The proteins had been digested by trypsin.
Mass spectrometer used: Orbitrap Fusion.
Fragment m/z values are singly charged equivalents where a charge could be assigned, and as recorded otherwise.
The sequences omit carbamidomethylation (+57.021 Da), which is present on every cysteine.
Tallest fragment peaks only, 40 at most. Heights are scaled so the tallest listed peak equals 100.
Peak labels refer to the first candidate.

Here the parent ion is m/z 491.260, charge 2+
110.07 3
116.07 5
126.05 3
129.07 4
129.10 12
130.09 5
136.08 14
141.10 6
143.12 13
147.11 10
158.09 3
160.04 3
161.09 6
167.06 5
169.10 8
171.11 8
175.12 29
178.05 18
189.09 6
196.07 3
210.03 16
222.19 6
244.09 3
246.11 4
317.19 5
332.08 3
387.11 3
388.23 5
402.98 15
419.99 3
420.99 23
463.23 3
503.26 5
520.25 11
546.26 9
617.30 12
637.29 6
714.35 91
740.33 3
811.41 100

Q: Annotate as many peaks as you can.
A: 811.41 (y8), 714.35 (y7), 175.12 (y1), 143.12 (a2), 617.30 (y6), 546.26 (y5), 169.10 (int AP), 171.11 (b2), 141.10 (int AP-CO), 158.09 (y1-NH3)

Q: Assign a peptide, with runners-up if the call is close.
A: VAPPANAADR (prob. 99%)

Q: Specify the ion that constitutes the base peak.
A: The identity of the m/z 811.41 peak is y8: the last 8 residues (PPANAADR), charge 1+.

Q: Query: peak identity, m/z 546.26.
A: m/z 546.26 is y5: the last 5 residues (NAADR), charge 1+.